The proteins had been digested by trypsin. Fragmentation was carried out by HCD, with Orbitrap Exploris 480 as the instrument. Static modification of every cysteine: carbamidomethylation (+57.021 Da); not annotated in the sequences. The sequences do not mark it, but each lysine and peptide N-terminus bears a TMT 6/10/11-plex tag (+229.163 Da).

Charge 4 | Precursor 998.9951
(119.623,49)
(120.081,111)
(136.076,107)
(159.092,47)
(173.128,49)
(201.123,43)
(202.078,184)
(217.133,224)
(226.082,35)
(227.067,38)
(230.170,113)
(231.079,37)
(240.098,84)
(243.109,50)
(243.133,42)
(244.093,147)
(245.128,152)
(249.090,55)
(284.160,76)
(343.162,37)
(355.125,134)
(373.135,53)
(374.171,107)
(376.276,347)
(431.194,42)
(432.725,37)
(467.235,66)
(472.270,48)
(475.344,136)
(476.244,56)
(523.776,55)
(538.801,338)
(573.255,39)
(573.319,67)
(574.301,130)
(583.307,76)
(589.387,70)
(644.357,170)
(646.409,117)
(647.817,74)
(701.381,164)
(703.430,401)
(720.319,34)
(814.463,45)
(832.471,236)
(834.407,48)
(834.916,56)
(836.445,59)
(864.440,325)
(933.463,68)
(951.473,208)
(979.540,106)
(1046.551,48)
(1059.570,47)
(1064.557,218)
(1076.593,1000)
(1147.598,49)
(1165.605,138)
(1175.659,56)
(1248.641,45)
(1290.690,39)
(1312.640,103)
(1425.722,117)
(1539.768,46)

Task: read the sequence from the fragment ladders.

The 4+ precursor at m/z 998.9951 corresponds to a neutral mass of 3991.951 Da.

We read the y series from the C-terminus, starting from water plus a proton (19.018):
y1 376.276: +357.258 = K(+229.16)
y2 475.344: +99.068 = V
y3 589.387: +114.043 = N
y4 646.409: +57.022 = G
y5 703.430: +57.021 = G
y6 832.471: +129.041 = E
y7 979.540: +147.069 = F
y8 1076.593: +97.053 = P
y9 1175.659: +99.066 = V
y10 1290.690: +115.031 = D
The last y ion falls 2702.27 short of MH+, which corresponds to an unresolved gap

b ladder, read from the N-terminal end, beginning with a proton (1.007):
b2 472.270: +471.263 = a gap consistent with N + Q, after taking off the terminal +229.16
b3 573.319: +101.049 = T
b4 644.357: +71.038 = A
b5 701.381: +57.024 = G
b6 864.440: +163.059 = Y
b7 951.473: +87.033 = S
b8 1064.557: +113.084 = L/I
b9 1165.605: +101.048 = T
b10 1312.640: +147.035 = M(+15.99)
b11 1425.722: +113.082 = L/I
b12 1539.768: +114.046 = N

Joining the ladders at b 1539.768 and y 1290.690: 1163.51 = an unresolved gap

Partial sequence: [471.263 Da]TAGYSLTM(ox)LN[1163.51 Da]DVPFEGGNVK. L = Leu or Ile.

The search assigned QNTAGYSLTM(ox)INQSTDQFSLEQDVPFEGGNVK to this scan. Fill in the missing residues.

- (tmt)-QN: calculated 471.264, observed 471.263
- QSTDQFSLEQ: calculated 1163.509, observed 1163.51
Whole peptide: calculated 3991.952 Da, measured 3991.951.

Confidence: 99%
What each peak is: 120.081 -> F immonium; 136.076 -> Y immonium; 173.128 -> internal-SL-CO; 201.123 -> internal-SL; 217.133 -> internal-PF-CO; 230.170 -> whole tag; 231.079 -> internal-TM(ox)-H2O; 243.109 -> internal-NQ; 243.133 -> internal-LE; 244.093 -> internal-DQ; 245.128 -> internal-PF; 249.090 -> internal-TM(ox); 343.162 -> internal-QDV; 355.125 -> internal-EQD-H2O; 373.135 -> internal-EQD; 374.171 -> internal-PFE; 376.276 -> y1; 431.194 -> internal-PFEG; 472.270 -> b2; 475.344 -> y2; 538.801 -> y8(2+); 573.319 -> b3; 589.387 -> y3; 644.357 -> b4; 646.409 -> y4; 701.381 -> b5; 703.430 -> y5; 814.463 -> y6-H2O; 832.471 -> y6; 836.445 -> a6; 864.440 -> b6; 933.463 -> b7-H2O; 951.473 -> b7; 979.540 -> y7; 1046.551 -> b8-H2O; 1059.570 -> y8-NH3; 1064.557 -> b8; 1076.593 -> y8; 1147.598 -> b9-H2O; 1165.605 -> b9; 1175.659 -> y9; 1248.641 -> b10-CH4SO; 1290.690 -> y10; 1312.640 -> b10; 1425.722 -> b11; 1539.768 -> b12